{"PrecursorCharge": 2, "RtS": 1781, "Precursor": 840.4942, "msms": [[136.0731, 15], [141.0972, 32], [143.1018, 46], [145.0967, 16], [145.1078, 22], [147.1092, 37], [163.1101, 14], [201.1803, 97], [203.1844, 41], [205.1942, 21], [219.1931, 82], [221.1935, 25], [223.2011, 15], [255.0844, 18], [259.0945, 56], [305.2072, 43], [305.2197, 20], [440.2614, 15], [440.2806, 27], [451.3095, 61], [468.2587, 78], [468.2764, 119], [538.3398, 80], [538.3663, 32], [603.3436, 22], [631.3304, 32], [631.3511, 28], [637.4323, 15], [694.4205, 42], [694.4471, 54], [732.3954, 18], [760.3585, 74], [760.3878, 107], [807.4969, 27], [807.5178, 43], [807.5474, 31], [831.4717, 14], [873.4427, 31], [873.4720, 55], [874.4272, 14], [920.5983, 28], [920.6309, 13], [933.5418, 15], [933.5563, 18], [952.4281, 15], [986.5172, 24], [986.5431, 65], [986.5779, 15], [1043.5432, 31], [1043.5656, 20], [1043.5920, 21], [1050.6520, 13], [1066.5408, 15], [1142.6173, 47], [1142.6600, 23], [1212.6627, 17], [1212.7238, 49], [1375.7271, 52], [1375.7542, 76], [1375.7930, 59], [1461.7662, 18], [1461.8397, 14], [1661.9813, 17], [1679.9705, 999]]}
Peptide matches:
  (itraq8)-YYEILGVSK(itraq8) 99%
Modified residues: an iTRAQ 8-plex tag on the N-terminus and an iTRAQ 8-plex tag on K9; Theoretical neutral mass: 1678.9755 Da; Precursor error: -1.0 ppm
Fragment ions: 451.3095 -> y1; 538.3398 -> y2; 694.4471 -> y4; 807.5178 -> y5; 920.5983 -> y6; 1212.7238 -> y8; 468.2764 -> b1; 631.3304 -> b2; 760.3878 -> b3; 873.4720 -> b4; 986.5431 -> b5; 1043.5656 -> b6; 1142.6600 -> b7; 440.2806 -> a1; 603.3436 -> a2; 732.3954 -> a3; 831.4717 -> prec-H2O++; 1679.9705 -> prec; 136.0731 -> Y immonium

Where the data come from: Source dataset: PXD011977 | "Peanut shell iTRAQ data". Taxon: Arachis hypogaea. Experimental condition: run type: fraction series; material: shell; extract: high-pH reversed-phase peptide fraction; itraq channels: mixed treatment conditions. Digestion: trypsin. Data acquired on TripleTOF 5600.